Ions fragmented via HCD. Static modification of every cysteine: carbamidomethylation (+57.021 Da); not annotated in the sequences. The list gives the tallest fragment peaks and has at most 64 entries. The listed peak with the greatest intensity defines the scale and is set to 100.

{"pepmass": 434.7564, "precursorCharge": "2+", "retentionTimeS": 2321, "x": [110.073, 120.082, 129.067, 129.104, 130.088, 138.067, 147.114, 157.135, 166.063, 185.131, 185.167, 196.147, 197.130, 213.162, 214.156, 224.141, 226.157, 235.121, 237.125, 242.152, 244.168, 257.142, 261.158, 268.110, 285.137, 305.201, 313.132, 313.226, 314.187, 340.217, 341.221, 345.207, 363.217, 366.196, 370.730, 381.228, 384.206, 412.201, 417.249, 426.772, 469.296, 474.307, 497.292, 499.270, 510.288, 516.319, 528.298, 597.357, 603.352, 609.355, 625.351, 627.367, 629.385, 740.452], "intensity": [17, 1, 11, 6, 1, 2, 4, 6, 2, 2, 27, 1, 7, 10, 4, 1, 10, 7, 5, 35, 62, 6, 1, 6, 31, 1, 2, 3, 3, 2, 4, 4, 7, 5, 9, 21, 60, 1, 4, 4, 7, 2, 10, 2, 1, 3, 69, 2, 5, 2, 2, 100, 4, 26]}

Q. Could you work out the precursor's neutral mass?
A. Taking the proton mass 1.00728 off the m/z and then multiplying by 2 gives 867.498 Da.

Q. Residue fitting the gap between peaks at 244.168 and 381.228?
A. The difference is 137.060, which corresponds to histidine (H), residue mass 137.059.

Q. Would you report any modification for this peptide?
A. No, nothing to report.

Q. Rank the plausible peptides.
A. GAIVFHPK
Match probability: 99%

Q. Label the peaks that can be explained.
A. imm(H) (110.073), imm(F) (120.082), b2 (129.067), y1-H2O (129.104), y1-NH3 (130.088), y1 (147.114), int(AI-CO) (157.135), int(AI) (185.131), int(IV-CO) (185.167), int(IV) (213.162), a3 (214.156), b3-H2O (224.141), y2-H2O (226.157), int(HP) (235.121), b3 (242.152), y2 (244.168), int(FH-CO) (257.142), int(FH) (285.137), a4 (313.226), y5++ (314.187), b4 (341.221), y3-H2O (363.217), y6++ (370.730), y3 (381.228), int(VFH) (384.206), int(IVFH) (497.292), y4-H2O (510.288), y4 (528.298), a6 (597.357), b6 (625.351), y5 (627.367), y6 (740.452)

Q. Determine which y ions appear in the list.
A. y1, y2, y3, y4, y5 and y6.

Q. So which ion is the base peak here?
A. Ion: y5. m/z: 627.367. Corresponds to the last 5 residues (VFHPK), charge 1+.